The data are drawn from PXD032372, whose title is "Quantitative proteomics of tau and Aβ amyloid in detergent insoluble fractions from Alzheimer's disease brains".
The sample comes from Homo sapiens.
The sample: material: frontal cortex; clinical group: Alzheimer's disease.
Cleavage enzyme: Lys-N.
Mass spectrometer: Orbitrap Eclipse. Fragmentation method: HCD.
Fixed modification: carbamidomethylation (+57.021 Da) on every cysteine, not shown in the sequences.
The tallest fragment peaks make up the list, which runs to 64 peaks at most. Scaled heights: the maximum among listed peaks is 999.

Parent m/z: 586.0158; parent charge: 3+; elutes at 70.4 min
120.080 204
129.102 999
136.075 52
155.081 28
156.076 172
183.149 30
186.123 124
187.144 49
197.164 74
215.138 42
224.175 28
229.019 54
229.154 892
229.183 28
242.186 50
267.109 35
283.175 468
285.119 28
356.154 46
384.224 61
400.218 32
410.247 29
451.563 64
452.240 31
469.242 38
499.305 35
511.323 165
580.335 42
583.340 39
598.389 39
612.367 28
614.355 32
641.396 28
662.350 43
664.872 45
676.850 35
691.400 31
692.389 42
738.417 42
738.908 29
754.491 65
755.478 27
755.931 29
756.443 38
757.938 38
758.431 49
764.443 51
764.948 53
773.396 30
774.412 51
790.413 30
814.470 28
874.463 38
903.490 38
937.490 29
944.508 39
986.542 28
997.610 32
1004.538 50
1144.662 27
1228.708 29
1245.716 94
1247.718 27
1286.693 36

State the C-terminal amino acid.
Residue: leucine or isoleucine (L/I).

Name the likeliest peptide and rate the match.
KLTIQGLKDFTPGKPL
Conf.: confident

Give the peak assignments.
y2 = 229.154 | y5 = 511.323 | y6 = 612.367 | y8 = 874.463 | y14++ = 757.938 | y15++ = 814.470 | b2 = 242.186 | b6 = 641.396 | b9 = 997.610 | b9++ = 499.305 | b10 = 1144.662 | b11 = 1245.716 | b14++ = 764.443 | b2-H2O = 224.175 | b11-H2O++ = 614.355 | b13-H2O++ = 691.400 | b14-NH3++ = 755.931 | p-NH3+++ = 580.335 | int PGK = 283.175 | int TPGK = 384.224 | int TIQG = 400.218 | F immonium = 120.080 | b14++ isotope = 764.948

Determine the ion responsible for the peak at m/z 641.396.
The ion b6 accounts for m/z 641.396: the first 6 residues (KLTIQG), charge 1+.

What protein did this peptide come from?
Aconitate hydratase, mitochondrial (ACO2, Q99798), residues 723 to 738.

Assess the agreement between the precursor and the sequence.
Error -2.2 ppm vs. calculated m/z 586.0171.